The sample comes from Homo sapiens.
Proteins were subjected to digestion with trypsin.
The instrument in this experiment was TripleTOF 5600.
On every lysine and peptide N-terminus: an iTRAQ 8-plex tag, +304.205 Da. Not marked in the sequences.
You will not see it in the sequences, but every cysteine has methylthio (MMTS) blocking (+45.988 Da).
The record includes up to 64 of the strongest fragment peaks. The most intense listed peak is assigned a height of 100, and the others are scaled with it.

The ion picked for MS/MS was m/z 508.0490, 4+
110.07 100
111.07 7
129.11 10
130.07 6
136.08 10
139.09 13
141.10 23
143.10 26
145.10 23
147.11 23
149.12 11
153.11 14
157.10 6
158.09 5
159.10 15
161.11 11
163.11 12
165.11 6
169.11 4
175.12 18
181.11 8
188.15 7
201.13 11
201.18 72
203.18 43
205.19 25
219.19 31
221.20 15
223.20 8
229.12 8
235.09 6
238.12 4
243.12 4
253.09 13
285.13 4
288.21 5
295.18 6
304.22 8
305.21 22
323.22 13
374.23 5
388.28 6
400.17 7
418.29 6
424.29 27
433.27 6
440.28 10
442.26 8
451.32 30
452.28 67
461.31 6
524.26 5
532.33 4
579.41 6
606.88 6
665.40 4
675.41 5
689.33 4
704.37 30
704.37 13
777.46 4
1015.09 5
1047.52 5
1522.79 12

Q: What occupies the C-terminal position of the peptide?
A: Lysine, K.

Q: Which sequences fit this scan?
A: FHDIDDVKK
Assignment confidence: 0.99

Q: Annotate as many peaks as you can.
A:
451.32,y1
606.88,y5++
452.28,b1
295.18,b2++
704.37,b3
1047.52,b6
524.26,b6++
424.29,a1
1015.09,parent++
110.07,H immonium

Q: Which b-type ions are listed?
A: b1, b2, b3 and b6.

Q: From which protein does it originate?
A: Inorganic pyrophosphatase 2, mitochondrial (PPA2, Q9H2U2), residues 217 to 225.

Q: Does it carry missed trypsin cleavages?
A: The sequence shows 1: after K8.